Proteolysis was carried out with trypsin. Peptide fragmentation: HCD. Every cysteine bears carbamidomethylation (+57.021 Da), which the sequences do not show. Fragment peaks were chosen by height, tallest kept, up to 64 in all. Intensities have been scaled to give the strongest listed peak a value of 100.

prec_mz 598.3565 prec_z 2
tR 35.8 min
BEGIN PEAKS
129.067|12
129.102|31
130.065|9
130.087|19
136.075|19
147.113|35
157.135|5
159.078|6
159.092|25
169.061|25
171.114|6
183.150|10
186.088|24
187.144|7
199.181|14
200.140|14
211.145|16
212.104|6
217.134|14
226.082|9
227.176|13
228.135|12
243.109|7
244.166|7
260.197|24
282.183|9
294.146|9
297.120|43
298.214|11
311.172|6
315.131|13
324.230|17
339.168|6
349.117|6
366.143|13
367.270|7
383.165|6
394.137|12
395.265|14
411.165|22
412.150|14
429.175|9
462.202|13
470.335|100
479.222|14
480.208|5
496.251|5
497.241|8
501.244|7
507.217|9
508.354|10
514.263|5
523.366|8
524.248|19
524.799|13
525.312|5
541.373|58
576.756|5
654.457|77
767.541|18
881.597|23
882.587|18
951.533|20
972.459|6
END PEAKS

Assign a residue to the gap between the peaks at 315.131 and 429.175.
That is a gap of 114.044, so it matches asparagine (N) (residue mass 114.043).

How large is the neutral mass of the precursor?
The value is 1194.698 Da, the product of (m/z − 1.00728) and 2.

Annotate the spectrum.
| m/z | ion |
|---|---|
| 470.335 | y(4) |
| 654.457 | y(6) |
| 541.373 | y(5) |
| 297.120 | b(3)-H2O |
| 147.113 | y(1) |
| 129.102 | y(1)-H2O |
| 169.061 | b(2)-H2O |
| 260.197 | y(2) |
| 186.088 | int GQ |
| 411.165 | b(4)-H2O |
| 130.087 | y(1)-NH3 |
| 524.248 | b(5)-H2O |
| 767.541 | y(7) |
| 324.230 | int PLL |
| 211.145 | int PL |
| 199.181 | int IL-CO |
| 200.140 | int NI-CO |
| 412.150 | b(4)-NH3 |
| 395.265 | int ILAP |
| 315.131 | b(3) |
| 227.176 | int IL |
| 228.135 | int NI |
| 298.214 | int ILA |
| 183.150 | int PL-CO |
| 282.183 | int LAP |
| 429.175 | b(4) |
| 243.109 | int QN |
| 159.078 | a(2) |

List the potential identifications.
EGQNILAPLLK
Probability: 99%
Also possible: none

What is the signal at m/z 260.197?
m/z 260.197: y(2), the last 2 residues (LK), charge 1+.

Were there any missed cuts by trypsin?
Zero missed sites.

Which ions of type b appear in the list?
b3 and b4.

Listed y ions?
y1, y2, y4, y5, y6 and y7.